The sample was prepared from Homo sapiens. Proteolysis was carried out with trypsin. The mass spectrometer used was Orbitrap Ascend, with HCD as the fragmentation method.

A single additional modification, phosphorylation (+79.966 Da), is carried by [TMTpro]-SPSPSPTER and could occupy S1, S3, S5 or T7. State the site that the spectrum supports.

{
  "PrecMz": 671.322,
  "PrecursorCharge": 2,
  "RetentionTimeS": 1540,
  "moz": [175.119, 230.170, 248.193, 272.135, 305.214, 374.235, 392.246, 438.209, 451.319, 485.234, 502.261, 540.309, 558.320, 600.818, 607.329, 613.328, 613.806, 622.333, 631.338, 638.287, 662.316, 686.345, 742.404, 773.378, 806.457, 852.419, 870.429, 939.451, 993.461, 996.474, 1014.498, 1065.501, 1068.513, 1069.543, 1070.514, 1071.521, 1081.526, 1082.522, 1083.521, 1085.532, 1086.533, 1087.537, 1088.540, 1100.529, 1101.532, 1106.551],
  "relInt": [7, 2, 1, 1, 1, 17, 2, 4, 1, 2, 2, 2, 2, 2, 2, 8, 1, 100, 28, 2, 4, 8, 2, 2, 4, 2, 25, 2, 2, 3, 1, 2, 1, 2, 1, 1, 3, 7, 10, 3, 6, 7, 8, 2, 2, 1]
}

With the modification on S1 there is a fit to y7 at 773.378 and y8 at 870.429; with it on S3 there is not. ion(s): y6 at 686.345, y7 at 773.378 and y8 at 870.429 | fits: S1 | does not fit: S5. Putting the modification on S1 matches y4 at 502.261, y6 at 686.345 and y8 at 870.429; putting it on T7 does not. The answer is S1, corresponding to [TMTpro]-S[Phospho]PSPSPTER.

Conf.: confident, 99%
Annotation: precursor-98^2 (622.33); y8 (870.43); y6 (686.35); y1 (175.12); precursor-18^2 (662.32); y4-17 (485.23); b5-98 (742.40); b3-18 (638.29); y8-18 (852.42); y4 (502.26); b3-98 (558.32); b8-98 (1069.54); y7 (773.38); tag ion (305.21)